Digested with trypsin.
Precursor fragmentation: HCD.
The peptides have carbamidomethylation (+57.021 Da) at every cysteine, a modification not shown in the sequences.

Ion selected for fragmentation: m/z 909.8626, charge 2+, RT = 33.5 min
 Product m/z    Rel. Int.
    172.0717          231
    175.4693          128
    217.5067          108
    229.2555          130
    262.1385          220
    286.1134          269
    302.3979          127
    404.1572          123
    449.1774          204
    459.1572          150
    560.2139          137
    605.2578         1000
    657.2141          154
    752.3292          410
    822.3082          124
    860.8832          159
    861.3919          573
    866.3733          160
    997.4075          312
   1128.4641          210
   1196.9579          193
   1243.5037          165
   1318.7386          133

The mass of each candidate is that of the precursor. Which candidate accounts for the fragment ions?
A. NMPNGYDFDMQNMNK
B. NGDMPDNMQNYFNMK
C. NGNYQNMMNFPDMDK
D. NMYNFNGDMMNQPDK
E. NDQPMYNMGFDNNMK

The peptide is NGNYQNMMNFPDMDK (C). Per candidate, the matched b and y ions number 0 for A, 1 for B, 10 for C, 1 for D and 0 for E.

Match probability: 99%
Fragment assignments: 172.0717 = b2, 262.1385 = y2, 286.1134 = b3, 449.1774 = b4, 560.2139 = b5-NH3, 605.2578 = y5, 752.3292 = y6, 822.3082 = b7, 866.3733 = y7, 997.4075 = y8, 1128.4641 = y9